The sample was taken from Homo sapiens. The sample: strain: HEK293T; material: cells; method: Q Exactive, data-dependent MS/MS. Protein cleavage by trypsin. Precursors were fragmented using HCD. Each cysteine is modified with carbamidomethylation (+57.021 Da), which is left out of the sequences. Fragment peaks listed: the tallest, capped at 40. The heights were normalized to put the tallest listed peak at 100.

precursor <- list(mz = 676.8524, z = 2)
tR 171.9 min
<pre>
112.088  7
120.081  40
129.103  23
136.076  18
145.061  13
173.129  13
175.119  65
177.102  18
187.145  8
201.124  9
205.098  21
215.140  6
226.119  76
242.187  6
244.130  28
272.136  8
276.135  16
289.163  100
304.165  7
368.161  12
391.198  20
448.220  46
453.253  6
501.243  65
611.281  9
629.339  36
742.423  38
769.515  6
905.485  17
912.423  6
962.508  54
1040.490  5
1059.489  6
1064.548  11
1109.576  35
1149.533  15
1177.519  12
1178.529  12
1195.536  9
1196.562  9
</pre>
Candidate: (carb)-TVFGYLKPDNR 0.99
PTMs: carbamylation on the N-terminus; Molecular formula: C61H93N17O18; Theoretical neutral mass: 1351.6884 Da; Taxon: Homo sapiens
Annotation:
imm(R-17)	112.088
imm(F)	120.081
imm(Y)	136.076
b1	145.061
y1	175.119
internal FG-28	177.102
internal FG	205.098
b2-18	226.119
internal LK	242.187
b2	244.130
y2-17	272.136
y2	289.163
internal VFG	304.165
internal FGY	368.161
b3	391.198
b4	448.220
y4	501.243
b5	611.281
y5	629.339
y6	742.423
y7	905.485
y8	962.508
b9	1064.548
y9	1109.576